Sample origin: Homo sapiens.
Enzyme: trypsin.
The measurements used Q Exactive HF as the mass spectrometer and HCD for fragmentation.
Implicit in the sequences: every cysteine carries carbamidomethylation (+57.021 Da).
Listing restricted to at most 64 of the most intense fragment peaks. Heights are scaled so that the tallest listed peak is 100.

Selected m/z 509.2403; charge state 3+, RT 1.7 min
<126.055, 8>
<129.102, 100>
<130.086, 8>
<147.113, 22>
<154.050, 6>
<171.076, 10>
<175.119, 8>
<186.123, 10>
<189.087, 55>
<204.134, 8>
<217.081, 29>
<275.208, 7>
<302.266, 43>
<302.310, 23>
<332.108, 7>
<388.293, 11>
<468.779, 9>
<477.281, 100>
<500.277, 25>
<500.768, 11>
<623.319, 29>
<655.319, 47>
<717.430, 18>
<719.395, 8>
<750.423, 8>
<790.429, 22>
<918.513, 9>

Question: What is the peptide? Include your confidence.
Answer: SEDEM(ox)KASEDLKK, high

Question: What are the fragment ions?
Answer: 129.102 y1-H2O, 130.086 y1-NH3, 147.113 y1, 189.087 a2, 217.081 b2, 275.208 y2, 332.108 b3, 388.293 y3, 623.319 y11-CH4SO(2+), 655.319 y11(2+), 719.395 y6, 790.429 y7, 918.513 y8